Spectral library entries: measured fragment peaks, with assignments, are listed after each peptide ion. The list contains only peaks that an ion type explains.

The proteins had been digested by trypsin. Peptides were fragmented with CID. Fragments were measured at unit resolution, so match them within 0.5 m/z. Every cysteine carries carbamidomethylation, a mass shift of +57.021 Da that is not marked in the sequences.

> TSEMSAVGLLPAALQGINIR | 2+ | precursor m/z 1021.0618
402.04 4 y(3)
572.16 9 y(5)
688.15 5 b(7)-H2O
700.11 8 y(6)
706.13 5 b(7)
858.10 11 b(9)-H2O
859.10 7 b(9)-H2O isotope
876.14 14 b(9)
877.03 8 b(9) isotope
884.19 5 y(8)
971.21 24 b(10)-H2O
989.19 43 b(10)
990.20 27 b(10) isotope
1011.74 5 parent-H2O^2+
1052.28 100 y(10)
1053.30 68 y(10) isotope
1165.34 22 y(11)
1166.34 19 y(11) isotope
1335.44 22 y(13)
1336.38 16 y(13) isotope
1434.45 5 y(14)
Confidence: 99%

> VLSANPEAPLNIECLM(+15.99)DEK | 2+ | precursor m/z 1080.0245
468.03 12 b(5)-NH3
485.07 15 b(5)
651.08 16 y(5)
694.11 11 b(7)-NH3
764.11 11 b(8)-H2O
765.13 19 b(8)-NH3
766.07 12 b(8)-NH3 isotope
782.17 34 b(8)
783.16 17 b(8) isotope
811.14 17 y(6)
837.60 10 y(14)^2+
894.89 20 y(15)^2+
930.36 9 y(16)^2+
940.09 25 y(7)
941.02 10 y(7) isotope
973.87 26 y(17)^2+
992.29 22 b(10)
1053.25 22 y(8)
1054.35 15 y(8) isotope
1167.14 14 y(9)
1377.25 100 y(11)
1378.27 80 y(11) isotope
Confidence: 99%